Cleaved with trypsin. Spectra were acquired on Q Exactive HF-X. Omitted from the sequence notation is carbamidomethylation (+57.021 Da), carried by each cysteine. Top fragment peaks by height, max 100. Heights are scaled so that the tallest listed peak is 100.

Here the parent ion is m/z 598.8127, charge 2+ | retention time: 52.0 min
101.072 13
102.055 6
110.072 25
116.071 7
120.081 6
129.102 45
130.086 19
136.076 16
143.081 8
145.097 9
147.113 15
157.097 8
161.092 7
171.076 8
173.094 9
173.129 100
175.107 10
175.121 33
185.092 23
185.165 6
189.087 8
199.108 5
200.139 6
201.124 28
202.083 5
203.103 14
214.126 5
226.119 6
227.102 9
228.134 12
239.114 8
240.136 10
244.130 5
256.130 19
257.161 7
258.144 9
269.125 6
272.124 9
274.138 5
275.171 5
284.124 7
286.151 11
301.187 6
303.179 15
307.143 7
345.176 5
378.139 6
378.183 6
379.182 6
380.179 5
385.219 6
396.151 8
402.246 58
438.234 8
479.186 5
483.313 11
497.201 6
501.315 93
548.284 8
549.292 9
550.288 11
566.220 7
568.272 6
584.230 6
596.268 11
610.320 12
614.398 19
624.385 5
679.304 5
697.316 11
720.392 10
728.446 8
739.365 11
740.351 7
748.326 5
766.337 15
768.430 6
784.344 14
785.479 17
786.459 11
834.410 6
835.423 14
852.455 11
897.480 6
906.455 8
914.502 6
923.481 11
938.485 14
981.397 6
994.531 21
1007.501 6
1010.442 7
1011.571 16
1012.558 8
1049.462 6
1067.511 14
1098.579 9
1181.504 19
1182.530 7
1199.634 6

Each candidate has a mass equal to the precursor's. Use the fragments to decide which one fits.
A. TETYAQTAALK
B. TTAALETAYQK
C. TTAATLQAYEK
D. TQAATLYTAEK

B = TTAALETAYQK. b and y ions matched to peaks: 2 for A, 12 for B, 8 for C and 2 for D.

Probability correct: 0.99
Peak annotations:
  129.102 y1-H2O
  185.092 b2-H2O
  994.531 y9
  256.130 b3-H2O
  130.086 y1-NH3
  136.076 imm. Y
  147.113 y1
  203.103 b2
  835.423 y7-NH3
  101.072 imm. Q
  610.320 y5
  739.365 y6
  852.455 y7
  923.481 y8
  175.107 a2
  258.144 y2-NH3
  438.234 y3
  906.455 y8-NH3
  548.284 y10 2+
  257.161 y2-H2O
  102.055 imm. E
  274.138 b3
  275.171 y2
  345.176 b4
Likely co-fragmented peptide: TVEEHTSPEGNIVVQR (3+), giving y1 175.121, b2 201.124, y2 303.179, y3 402.246, y4 501.315, b5 596.268, y5 614.398, b6 697.316, y6 728.446, b7 784.344, y8 914.502, b9 1010.442, b11 1181.504, y11 1199.634